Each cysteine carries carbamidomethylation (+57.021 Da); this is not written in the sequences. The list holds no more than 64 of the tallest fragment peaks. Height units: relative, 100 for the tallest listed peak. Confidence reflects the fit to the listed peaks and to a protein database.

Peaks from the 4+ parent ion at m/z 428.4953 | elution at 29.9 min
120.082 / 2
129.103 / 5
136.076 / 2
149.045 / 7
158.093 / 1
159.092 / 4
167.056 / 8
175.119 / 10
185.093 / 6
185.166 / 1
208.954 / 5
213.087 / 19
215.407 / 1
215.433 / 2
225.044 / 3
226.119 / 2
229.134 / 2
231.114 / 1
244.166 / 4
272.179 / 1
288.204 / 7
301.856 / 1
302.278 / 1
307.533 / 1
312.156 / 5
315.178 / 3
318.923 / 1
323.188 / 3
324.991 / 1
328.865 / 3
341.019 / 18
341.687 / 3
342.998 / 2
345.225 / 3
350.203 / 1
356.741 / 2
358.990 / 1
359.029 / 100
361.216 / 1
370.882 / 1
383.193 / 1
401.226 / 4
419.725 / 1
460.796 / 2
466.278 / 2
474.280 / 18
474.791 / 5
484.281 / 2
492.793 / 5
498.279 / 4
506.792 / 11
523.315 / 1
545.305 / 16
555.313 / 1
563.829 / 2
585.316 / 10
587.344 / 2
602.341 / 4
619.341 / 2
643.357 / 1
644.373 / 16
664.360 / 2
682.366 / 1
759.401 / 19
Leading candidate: KM(ox)KQNRPIPQWIR
How sure: high
Formula: C76H127N25O18S; Monoisotopic mass: 1709.9512 Da; Explained intensity: 21%; Cleavages seen: 5 of 12; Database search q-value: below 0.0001
Ions assigned:
175.12  y1+ +R
288.20  y2+ +I
474.28  y3+ +W
602.34  y4+ +Q
350.20  y5++ +P
506.79  b8++
555.31  b9++ +P
619.34  b10++ +Q
158.09  y1-NH3+
229.13  y3-NH3++
585.32  y4-NH3+
682.37  y5-NH3+
341.69  y5-NH3++
498.28  b8-NH3++
159.09  imm. W

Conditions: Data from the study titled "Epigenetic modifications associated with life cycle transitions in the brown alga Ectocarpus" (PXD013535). Source species: Ectocarpus siliculosus. Recorded for this sample: strain: Ec32; material: histones from isolated nuclei; extract: acid-extracted histones, SDS-PAGE gel band, protease digest. The peptides result from digestion with trypsin. Precursors were fragmented using HCD; instrument: Q Exactive HF-X.